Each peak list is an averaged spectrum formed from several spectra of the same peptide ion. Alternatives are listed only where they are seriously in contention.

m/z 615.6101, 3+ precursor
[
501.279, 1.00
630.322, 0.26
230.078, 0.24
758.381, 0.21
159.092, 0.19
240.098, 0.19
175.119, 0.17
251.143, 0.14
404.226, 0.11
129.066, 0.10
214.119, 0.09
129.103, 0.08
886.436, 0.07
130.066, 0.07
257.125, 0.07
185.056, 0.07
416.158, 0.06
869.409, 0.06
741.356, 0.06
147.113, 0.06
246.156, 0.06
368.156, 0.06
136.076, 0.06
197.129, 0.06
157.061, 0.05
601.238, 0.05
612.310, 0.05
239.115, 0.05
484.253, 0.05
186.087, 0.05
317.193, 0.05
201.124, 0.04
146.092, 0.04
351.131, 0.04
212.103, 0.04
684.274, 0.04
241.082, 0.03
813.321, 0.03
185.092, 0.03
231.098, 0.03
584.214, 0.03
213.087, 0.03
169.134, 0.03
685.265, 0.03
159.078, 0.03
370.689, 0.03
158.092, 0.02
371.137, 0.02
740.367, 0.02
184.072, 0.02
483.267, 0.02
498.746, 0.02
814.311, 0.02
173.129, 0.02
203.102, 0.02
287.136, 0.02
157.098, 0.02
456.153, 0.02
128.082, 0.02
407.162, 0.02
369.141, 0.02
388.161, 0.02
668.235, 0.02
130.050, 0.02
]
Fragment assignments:
mz,ion
175.119,y1 +R
246.156,y2 +A
317.193,y3 +A
404.226,y4 +S
501.279,y5 +P
251.143,y5++
630.322,y6 +E
758.381,y7 +Q
886.436,y8 +Q
230.078,b2 +NN(+0.98)
416.158,b3 +W
601.238,b5 +GQ
158.092,y1-NH3
483.267,y5-H2O
484.253,y5-NH3
612.310,y6-H2O
740.367,y7-H2O
741.356,y7-NH3
370.689,y7-H2O++
869.409,y8-NH3
498.746,y9-H2O++
456.153,b4-NH3
584.214,b5-NH3
684.274,b6-H2O
685.265,b6-NH3
813.321,b7-H2O
388.161,a3
157.098,int. PS-CO
159.078,int. SA
185.092,int. PS
186.087,int. GQ
203.102,int. TE-CO
213.087,int. TE-H2O
231.098,int. TE
257.125,int. QQ
287.136,int. GQT
159.092,immonium W
814.311,b7-H2O isotope
Peptide call: NN(+0.98)WGQTEQQQEPSAAR
Confidence: favoured, 75%
Also possible: N(+0.98)NWGQTEQQQEPSAAR, outside chance, 25%
Protein: ATP-dependent protease ATPase subunit HslU (hslU, P0A6H5)

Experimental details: The sample derives from Escherichia coli. Peptide fragmentation: HCD.